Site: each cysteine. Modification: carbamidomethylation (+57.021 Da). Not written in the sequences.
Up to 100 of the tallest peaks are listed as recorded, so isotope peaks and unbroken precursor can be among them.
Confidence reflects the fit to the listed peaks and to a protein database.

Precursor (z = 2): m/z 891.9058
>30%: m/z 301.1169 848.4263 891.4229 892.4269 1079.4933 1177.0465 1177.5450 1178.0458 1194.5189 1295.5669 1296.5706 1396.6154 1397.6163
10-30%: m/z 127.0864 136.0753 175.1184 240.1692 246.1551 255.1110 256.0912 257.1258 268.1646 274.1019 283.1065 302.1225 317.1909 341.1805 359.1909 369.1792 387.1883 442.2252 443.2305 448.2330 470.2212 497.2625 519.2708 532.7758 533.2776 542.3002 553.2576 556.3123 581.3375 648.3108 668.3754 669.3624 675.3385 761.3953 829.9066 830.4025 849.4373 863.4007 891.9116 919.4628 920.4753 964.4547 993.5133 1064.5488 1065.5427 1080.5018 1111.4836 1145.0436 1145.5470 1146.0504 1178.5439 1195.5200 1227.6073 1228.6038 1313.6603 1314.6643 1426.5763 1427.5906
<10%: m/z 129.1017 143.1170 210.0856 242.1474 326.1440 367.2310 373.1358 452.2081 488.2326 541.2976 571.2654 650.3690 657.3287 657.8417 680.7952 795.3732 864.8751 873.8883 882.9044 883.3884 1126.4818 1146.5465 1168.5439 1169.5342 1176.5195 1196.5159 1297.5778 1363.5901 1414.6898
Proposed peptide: ESGLTTDCASLEAMAAR
ID confidence: 99%
Close rivals: nothing close
Elemental formula: C70H119N21O29S2; Monoisotopic mass: 1781.7924 Da; Order not shown by the fragments: E1-G3
Peak labels:
m/z 1396.6154: y13
m/z 1295.5669: y12
m/z 848.4263: y8
m/z 1194.5189: y11
m/z 1079.4933: y10
m/z 1397.6163: y13 isotope
m/z 1296.5706: y12 isotope
m/z 175.1184: y1
m/z 919.4628: y9
m/z 274.1019: b3
m/z 648.3108: y6
m/z 470.2212: b5-H2O
m/z 519.2708: y5
m/z 1195.5200: y11 isotope
m/z 359.1909: a4
m/z 761.3953: y7
m/z 1080.5018: y10 isotope
m/z 317.1909: y3
m/z 369.1792: b4-H2O
m/z 448.2330: y4
m/z 256.0912: b3-H2O
m/z 246.1551: y2
m/z 849.4373: y8 isotope
m/z 387.1883: b4
m/z 1196.5159: y11 2nd isotope
m/z 1297.5778: y12 2nd isotope
m/z 488.2326: b5
m/z 883.3884: prec-NH3 2+
m/z 1176.5195: y11-H2O
m/z 571.2654: b6-H2O

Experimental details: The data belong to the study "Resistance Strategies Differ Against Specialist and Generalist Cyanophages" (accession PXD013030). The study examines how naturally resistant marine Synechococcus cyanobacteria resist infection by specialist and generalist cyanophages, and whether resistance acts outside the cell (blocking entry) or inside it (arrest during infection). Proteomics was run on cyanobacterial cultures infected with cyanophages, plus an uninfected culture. Sample conditions: organism: Synechococcus; treatment: cyanophage infection. Cleavage enzyme: trypsin. Acquisition: HCD on Q Exactive.